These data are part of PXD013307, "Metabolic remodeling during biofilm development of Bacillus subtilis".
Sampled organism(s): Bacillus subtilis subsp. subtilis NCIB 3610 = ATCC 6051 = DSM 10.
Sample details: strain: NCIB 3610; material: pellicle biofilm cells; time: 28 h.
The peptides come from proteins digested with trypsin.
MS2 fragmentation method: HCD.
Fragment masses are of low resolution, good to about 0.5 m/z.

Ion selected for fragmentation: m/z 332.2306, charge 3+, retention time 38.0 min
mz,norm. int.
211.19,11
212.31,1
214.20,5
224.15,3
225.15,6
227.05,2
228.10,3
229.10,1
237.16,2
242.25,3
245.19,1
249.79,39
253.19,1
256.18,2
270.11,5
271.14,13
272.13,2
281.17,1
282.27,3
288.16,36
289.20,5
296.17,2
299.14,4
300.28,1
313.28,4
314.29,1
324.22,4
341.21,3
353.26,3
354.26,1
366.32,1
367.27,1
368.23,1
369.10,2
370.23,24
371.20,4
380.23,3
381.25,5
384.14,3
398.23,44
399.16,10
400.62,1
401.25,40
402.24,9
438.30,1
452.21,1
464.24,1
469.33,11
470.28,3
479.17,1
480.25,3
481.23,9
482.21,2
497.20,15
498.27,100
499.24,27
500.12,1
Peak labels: 288.16 = y2, 401.25 = y3, 498.27 = y4, 249.79 = y4 2+, 398.23 = b4, 497.20 = b5, 270.11 = y2-H2O, 481.23 = y4-NH3, 224.15 = b2-H2O, 225.15 = b2-NH3, 380.23 = b4-H2O, 271.14 = a3 or y2-NH3, 399.16 = b4 13C, 402.24 = y3 13C, 482.21 = y4-NH3 13C, 499.24 = y4 13C
Assignment: KLGVVPILR (99%)
Modifications: none | Formula: C47H87N13O10 | Calculated monoisotopic mass: 993.6699 Da | Bonds covered: 4 of 8 | Neutral mass: 993.670 Da | Order not shown by the fragments: K1-V4, L8-R9